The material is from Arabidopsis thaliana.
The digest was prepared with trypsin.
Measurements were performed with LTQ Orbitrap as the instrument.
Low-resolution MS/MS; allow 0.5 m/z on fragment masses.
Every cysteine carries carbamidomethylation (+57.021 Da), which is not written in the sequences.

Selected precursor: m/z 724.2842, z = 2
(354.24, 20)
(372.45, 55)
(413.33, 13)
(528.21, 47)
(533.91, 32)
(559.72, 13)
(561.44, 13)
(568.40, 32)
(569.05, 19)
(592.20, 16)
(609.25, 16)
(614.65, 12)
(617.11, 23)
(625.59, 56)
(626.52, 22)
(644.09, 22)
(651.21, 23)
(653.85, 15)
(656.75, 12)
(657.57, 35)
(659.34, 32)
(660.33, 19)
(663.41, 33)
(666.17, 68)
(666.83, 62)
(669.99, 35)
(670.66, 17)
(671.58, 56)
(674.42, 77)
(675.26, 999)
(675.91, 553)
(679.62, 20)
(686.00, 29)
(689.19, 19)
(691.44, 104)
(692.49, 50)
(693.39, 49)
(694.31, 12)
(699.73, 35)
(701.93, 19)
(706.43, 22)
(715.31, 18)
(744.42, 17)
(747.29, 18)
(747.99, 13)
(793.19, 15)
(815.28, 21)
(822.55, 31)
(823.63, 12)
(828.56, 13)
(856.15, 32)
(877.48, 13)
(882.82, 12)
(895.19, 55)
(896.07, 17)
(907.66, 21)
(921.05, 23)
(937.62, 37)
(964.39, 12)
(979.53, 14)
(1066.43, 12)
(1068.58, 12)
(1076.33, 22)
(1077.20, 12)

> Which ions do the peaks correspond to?
372.45 is y3+, 528.21 is b5-H3PO4+, 533.91 is y9++, 568.40 is y10-H3PO4++, 675.26 is p-H3PO4++, 815.28 is b8-H3PO4+, 822.55 is y7+, 823.63 is y7+ isotope, 856.15 is b7+, 895.19 is b8-H2O+, 896.07 is b8-H2O+ isotope, 937.62 is y8+, 1076.33 is b9+, 1077.20 is b9+ isotope

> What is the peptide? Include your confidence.
(ac)-GDS(ph)EDETGYPKK
Est. probability: 99%
Close rivals: none

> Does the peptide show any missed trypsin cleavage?
1, C-terminal to K11.

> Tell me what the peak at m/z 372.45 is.
Ion y3+ is the peak at m/z 372.45: the last 3 residues (PKK), charge 1+.

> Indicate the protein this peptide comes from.
Myb/SANT-like DNA-binding domain-containing protein (AXX17_At3g26460, A0A178VAR5), residues 2 to 13 (other genes whose proteins hold it: 1).